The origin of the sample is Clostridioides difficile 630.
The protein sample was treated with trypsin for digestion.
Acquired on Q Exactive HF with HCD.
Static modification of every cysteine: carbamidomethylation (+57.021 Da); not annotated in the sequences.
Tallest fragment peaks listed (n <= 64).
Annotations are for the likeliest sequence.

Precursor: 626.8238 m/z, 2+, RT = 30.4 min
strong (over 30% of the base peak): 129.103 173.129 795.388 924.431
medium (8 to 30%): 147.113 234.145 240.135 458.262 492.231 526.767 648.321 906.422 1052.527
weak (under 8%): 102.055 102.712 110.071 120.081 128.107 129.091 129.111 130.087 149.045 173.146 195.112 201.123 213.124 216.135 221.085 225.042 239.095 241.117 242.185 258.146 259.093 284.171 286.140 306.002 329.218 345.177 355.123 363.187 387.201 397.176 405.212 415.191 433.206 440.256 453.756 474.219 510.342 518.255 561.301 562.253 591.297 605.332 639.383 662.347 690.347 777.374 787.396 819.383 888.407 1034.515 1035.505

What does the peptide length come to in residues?
The peptide has 11 residues.

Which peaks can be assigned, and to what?
147.113 = y(1) +K; 234.145 = y(2) +S; 363.187 = y(3) +E; 492.231 = y(4) +E; 591.297 = y(5) +V; 648.321 = y(6) +G; 795.388 = y(7) +F; 924.431 = y(8) +E; 1052.527 = y(9) +K; 526.767 = y(9)²⁺; 201.123 = b(2) +SI; 329.218 = b(3) +K; 458.262 = b(4) +E; 605.332 = b(5) +F; 662.347 = b(6) +G; 129.103 = y(1)-H2O; 130.087 = y(1)-NH3; 216.135 = y(2)-H2O; 345.177 = y(3)-H2O; 474.219 = y(4)-H2O; 777.374 = y(7)-H2O; 906.422 = y(8)-H2O; 1034.515 = y(9)-H2O; 1035.505 = y(9)-NH3; 518.255 = y(9)-NH3²⁺; 173.129 = a(2); 240.135 = internal KE-H2O; 242.185 = internal IK; 258.146 = internal KE; 259.093 = internal EE; 286.140 = internal GVE; 387.201 = internal KEF-H2O; 405.212 = internal KEF; 433.206 = internal EFGV; 102.055 = imm. E; 120.081 = imm. F

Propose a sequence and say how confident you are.
SIKEFGVEESK (confidence 0.99)

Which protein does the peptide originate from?
Aldehyde-alcohol dehydrogenase (adhE1, Q184F6), residues 816 to 826.